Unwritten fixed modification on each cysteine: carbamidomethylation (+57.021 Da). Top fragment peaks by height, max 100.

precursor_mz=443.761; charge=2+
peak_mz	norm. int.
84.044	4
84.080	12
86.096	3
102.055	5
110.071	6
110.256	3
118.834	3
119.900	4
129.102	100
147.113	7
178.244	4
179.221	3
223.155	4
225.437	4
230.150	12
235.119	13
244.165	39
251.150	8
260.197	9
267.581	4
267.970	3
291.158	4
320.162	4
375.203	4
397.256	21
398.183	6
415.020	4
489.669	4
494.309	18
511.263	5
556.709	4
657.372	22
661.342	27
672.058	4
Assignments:
* 147.113 = y(1)
* 260.197 = y(2)
* 397.256 = y(3)
* 494.309 = y(4)
* 657.372 = y(5)
* 230.150 = b(2)
* 129.102 = y(1)-H2O
* 375.203 = b(3)-H2O
* 398.183 = internal YPH
* 511.263 = internal YPHL
* 84.080 = imm(K-NH3)
* 86.096 = imm(L/I)
* 110.071 = imm(H)
Rank 1: TKYPHLK
Probability correct: 99%
Calculated monoisotopic mass: 885.5072 Da; Bonds covered: 5 of 6; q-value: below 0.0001

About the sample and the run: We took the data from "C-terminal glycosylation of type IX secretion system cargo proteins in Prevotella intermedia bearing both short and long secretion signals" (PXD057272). The sample was prepared from Prevotella intermedia ATCC 25611 = DSM 20706. Conditions of this sample: strain: ATCC 25611; medium: brain-heart infusion and tryptic soy broth with hemin, vitamin K and cysteine; time: 24 h growth. Cleavage enzyme: trypsin. Spectra were acquired on Orbitrap Fusion Lumos.